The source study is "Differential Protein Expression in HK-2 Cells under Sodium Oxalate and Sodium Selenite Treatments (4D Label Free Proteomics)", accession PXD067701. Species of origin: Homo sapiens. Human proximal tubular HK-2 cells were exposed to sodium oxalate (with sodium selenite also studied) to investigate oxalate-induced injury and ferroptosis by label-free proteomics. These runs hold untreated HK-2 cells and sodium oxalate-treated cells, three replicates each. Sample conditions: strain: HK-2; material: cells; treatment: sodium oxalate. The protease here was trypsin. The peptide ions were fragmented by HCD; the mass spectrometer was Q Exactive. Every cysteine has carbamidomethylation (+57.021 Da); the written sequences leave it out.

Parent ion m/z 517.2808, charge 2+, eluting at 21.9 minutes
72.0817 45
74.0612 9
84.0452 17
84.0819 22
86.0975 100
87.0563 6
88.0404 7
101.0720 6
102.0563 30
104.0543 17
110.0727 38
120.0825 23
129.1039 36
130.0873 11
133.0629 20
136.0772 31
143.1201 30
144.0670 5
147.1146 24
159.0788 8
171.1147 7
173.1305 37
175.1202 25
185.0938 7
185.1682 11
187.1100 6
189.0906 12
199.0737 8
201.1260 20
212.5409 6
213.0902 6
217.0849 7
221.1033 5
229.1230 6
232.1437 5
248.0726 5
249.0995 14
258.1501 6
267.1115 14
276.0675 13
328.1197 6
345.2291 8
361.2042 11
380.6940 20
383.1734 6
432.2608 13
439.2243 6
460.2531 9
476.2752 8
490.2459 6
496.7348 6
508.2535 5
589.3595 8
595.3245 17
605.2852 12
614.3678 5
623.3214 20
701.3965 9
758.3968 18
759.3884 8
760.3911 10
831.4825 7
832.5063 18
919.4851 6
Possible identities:
* DTEVITVEK	moderate
Measured neutral mass: 1032.547 Da
Assigned peaks:
86.0975 imm L/I
72.0817 imm V
129.1039 y1-H2O
102.0563 imm E
147.1146 y1
84.0819 imm K-NH3
758.3968 b7
84.0452 imm E-H2O
189.0906 a2
130.0873 y1-NH3
74.0612 imm T
199.0737 b2-H2O
476.2752 y4
589.3595 y5
88.0404 a1
217.0849 b2
328.1197 b3-H2O
258.1501 y2-H2O